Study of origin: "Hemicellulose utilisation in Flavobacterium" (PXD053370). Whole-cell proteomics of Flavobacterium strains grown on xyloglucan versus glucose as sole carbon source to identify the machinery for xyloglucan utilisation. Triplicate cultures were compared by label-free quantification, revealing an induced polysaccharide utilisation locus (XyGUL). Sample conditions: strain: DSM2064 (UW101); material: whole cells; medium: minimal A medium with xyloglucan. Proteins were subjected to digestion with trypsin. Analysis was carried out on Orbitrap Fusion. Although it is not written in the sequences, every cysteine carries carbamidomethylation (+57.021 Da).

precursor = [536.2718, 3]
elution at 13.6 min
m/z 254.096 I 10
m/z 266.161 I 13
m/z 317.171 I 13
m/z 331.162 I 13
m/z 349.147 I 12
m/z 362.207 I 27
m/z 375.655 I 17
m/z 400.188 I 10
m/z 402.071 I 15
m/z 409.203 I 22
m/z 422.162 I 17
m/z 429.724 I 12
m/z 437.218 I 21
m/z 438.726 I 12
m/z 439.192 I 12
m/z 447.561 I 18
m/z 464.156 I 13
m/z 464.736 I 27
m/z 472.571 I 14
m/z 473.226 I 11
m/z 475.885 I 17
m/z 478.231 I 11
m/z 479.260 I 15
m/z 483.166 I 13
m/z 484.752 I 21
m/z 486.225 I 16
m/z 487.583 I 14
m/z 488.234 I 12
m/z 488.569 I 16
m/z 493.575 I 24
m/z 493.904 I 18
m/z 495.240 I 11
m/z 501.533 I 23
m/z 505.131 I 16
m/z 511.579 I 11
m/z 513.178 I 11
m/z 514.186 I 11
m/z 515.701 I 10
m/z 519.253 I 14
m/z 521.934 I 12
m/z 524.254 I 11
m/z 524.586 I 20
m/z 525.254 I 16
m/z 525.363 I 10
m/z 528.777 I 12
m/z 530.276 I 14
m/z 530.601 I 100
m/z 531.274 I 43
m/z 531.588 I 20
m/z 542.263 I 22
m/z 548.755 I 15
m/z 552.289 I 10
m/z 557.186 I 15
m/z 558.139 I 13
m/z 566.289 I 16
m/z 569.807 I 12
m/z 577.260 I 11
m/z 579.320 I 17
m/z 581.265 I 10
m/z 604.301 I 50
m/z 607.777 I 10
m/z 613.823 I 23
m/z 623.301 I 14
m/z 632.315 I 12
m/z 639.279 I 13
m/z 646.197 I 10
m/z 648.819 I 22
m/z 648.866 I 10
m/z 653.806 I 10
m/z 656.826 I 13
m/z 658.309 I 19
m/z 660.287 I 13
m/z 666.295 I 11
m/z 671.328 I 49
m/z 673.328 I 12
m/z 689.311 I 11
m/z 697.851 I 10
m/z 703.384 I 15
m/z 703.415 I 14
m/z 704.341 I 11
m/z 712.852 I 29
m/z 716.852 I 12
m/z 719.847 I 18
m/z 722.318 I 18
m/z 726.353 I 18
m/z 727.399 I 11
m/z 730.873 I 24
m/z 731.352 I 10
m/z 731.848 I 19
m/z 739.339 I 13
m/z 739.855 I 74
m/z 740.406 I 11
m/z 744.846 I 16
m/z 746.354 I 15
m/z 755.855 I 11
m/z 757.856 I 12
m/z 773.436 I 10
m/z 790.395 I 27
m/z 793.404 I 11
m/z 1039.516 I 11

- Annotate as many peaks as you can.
  362.207 y3 | 604.301 y5 | 703.384 y6 | 790.395 y7 | 613.823 y10++ | 671.328 y11++ | 739.855 y12++ | 493.575 y12+++ | 266.161 b2 | 409.203 b6++ | 623.301 b10++ | 473.226 y4-NH3 | 548.755 y9-NH3++ | 731.352 y12-NH3++ | 530.276 parent-H2O+++ | 530.601 parent-NH3+++

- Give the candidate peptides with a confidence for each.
  1. KHDLWHSVNQNTK - fairly high, 95%